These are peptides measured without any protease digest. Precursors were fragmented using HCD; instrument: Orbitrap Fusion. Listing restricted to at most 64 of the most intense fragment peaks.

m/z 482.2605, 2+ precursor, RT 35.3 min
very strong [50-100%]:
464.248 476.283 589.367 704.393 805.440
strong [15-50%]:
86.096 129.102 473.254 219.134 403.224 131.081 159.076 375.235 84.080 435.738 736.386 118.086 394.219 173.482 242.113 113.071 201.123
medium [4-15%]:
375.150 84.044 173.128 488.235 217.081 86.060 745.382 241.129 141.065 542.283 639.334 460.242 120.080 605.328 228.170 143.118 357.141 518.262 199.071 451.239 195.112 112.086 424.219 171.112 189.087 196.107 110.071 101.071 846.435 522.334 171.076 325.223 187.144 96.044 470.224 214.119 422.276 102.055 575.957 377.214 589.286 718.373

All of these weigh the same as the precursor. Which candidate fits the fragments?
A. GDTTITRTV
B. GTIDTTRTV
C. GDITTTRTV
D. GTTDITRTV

Answer D: GTTDITRTV. For the b and y ions, the match counts are 10 for A, 11 for B, 8 for C and 14 for D.

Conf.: near certain
Explained peaks:
ion	m/z
immonium L/I	86.096
immonium R-NH3	112.086
y1	118.086
a2	131.081
b2-H2O	141.065
b2	159.076
int. TD-CO	189.087
int. TD-H2O	199.071
y2-H2O	201.123
int. TD	217.081
y2	219.134
b3-H2O	242.113
b4-H2O	357.141
b4	375.150
y3	375.235
y7-H2O++	394.219
y7++	403.224
a5	460.242
b5-H2O	470.224
parent-H2O++	473.254
y4	476.283
b5	488.235
b6	589.286
y5	589.367
y6	704.393
b7	745.382
y7	805.440
b8	846.435